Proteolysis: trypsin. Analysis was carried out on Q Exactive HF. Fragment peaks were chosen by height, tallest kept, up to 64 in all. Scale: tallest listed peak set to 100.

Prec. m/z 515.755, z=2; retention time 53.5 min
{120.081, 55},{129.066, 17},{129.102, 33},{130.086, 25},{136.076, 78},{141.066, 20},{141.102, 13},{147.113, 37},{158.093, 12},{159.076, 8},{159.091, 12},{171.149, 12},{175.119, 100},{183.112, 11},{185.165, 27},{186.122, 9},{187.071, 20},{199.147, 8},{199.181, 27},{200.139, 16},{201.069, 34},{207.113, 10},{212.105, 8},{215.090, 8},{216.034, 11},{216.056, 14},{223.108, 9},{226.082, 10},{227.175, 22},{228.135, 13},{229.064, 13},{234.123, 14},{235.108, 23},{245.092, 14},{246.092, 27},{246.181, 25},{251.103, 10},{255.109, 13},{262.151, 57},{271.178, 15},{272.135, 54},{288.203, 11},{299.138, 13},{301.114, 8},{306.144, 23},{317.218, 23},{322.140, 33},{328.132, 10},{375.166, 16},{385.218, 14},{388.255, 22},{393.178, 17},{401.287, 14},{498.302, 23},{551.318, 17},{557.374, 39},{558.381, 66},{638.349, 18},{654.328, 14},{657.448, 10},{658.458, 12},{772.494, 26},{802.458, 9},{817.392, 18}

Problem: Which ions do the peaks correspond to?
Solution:
y1	147.113
y2	246.181
y3	317.218
y4	388.255
y5	551.318
y6	638.349
b2	246.092
y1-H2O	129.102
y1-NH3	130.086
b2-NH3	229.064
YAA internal	306.144
SYA internal	322.140
SYAA internal	393.178
Imm-F	120.081
Imm-Y	136.076

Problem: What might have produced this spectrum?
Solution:
1. MNFSYAAVK	99%

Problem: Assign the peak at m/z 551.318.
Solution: m/z 551.318 represents y5, namely the last 5 residues (YAAVK), charge 1+.

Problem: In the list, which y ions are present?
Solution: y1, y2, y3, y4, y5 and y6.

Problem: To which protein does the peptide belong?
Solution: Ribonucleoside-diphosphate reductase (nrdA, B4EZ31, Proteus mirabilis), residues 141 to 149.

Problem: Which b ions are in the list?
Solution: b2.